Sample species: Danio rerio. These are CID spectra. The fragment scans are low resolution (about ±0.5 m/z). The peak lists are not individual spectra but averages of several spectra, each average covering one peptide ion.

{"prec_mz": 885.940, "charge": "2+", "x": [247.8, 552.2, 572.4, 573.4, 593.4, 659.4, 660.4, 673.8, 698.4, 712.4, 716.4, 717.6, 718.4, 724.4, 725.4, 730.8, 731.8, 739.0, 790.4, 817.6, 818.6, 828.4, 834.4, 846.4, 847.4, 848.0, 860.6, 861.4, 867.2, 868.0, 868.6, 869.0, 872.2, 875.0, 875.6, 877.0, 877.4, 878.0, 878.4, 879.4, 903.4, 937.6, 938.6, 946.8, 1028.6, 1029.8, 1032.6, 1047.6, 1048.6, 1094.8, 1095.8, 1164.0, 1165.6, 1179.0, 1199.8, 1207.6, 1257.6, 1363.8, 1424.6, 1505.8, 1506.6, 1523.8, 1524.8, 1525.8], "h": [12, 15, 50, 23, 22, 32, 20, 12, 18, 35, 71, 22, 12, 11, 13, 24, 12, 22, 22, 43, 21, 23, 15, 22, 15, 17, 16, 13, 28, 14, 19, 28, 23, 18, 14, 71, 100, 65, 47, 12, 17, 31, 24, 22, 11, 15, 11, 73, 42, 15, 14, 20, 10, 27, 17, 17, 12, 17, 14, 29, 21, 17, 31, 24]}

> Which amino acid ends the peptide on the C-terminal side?
Lysine (K)

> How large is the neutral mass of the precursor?
Mass (neutral) 1769.865 Da, computed as (m/z − 1.00728) × 2.

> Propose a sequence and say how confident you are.
FFLNAMTETGSGPAVTK
Match confidence: 0.99

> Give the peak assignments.
572.4 [y6+] | 659.4 [y7+] | 716.4 [y8+] | 817.6 [y9+] | 1047.6 [y11+] | 1363.8 [y14+] | 739.0 [y15++] | 593.4 [b5+] | 724.4 [b6+] | 1424.6 [b14+] | 1523.8 [b15+] | 698.4 [y8-H2O+] | 1505.8 [b15-H2O+] | 877.4 [precursor-H2O++] | 573.4 [y6+ M+1] | 717.6 [y8+ M+1] | 818.6 [y9+ M+1] | 1048.6 [y11+ M+1]

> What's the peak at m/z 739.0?
m/z 739.0, ion y15++, the last 15 residues (LNAMTETGSGPAVTK), charge 2+.

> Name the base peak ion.
Identity of m/z 877.4: precursor-H2O++ - the whole peptide after loss of water.

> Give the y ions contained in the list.
y6, y7, y8, y9, y11, y14 and y15.

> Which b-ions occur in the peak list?
b5, b6, b14 and b15.